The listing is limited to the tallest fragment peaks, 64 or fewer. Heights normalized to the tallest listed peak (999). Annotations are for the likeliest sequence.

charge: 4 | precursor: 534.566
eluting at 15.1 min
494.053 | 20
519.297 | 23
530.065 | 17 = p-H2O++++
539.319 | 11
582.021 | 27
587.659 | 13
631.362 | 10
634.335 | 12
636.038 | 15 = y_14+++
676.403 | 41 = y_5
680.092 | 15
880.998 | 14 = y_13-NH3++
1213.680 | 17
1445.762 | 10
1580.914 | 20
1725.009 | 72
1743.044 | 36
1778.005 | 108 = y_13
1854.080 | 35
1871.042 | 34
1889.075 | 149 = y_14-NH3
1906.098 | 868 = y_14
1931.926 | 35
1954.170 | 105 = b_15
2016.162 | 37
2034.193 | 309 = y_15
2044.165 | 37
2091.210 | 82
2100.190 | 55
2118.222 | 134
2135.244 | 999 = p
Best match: TKKQQRKERLYPLRKY
Certainty: probable
Alternatives: -
Chemical formula: C96H163N31O24
Calculated mass: 2134.2487 Da
Intensity explained: 78%
Backbone bonds with an ion: 5 of 15
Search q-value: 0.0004
Protein: Large ribosomal subunit protein uL29 (RPL35, P42766)
Position in protein: 104-119
Measured neutral mass: 2134.235 Da
Stretches of unproven order: Q4-Y11, P12-K15

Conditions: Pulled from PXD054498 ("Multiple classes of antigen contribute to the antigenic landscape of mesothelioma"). The sample material stems from Homo sapiens. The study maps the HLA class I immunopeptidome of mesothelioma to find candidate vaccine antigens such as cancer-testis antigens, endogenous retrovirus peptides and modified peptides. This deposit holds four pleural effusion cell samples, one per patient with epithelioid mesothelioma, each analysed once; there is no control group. Conditions of this sample: material: pleural effusion cells; clinical group: epithelioid malignant pleural mesothelioma; extract: HLA class I peptides (W6/32 immunoprecipitation). The peptides were measured without protease digestion. What were the spectra measured on? Bruker Daltonics timsTOF series.